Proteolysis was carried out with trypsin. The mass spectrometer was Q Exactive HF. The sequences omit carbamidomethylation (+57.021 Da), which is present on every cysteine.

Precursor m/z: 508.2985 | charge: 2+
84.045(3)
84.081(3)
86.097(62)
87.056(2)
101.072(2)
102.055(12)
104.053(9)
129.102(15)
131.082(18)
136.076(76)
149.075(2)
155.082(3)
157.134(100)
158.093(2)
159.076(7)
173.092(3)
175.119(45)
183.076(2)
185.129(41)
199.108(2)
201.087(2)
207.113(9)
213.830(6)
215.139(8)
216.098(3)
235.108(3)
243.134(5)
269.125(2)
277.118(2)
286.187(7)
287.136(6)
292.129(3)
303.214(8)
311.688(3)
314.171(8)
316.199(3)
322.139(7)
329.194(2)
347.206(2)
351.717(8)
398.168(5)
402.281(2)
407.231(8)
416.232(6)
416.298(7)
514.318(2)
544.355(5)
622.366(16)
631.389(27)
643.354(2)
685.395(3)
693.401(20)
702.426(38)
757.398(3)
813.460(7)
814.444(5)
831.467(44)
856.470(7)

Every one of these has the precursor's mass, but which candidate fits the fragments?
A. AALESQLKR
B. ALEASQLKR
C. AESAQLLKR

B, sequence ALEASQLKR.

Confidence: 0.99
Peaks accounted for: 175.12 (y1), 303.21 (y2), 416.30 (y3), 544.36 (y4), 631.39 (y5), 316.20 (y5^2+), 702.43 (y6), 351.72 (y6^2+), 831.47 (y7), 185.13 (b2), 314.17 (b3), 158.09 (y1-NH3), 286.19 (y2-NH3), 685.40 (y6-NH3), 813.46 (y7-H2O), 814.44 (y7-NH3), 407.23 (y7-H2O^2+), 157.13 (a2), 131.08 (int AS-CO), 159.08 (int AS), 173.09 (int EA-CO), 183.08 (int EA-H2O), 201.09 (int EA), 215.14 (int LE-CO), 216.10 (int SQ), 243.13 (int LE), 269.13 (int ASQ-H2O), 287.14 (int ASQ), 84.05 (immonium E-H2O), 84.08 (immonium K-NH3), 86.10 (immonium L/I), 101.07 (immonium Q), 102.06 (immonium E)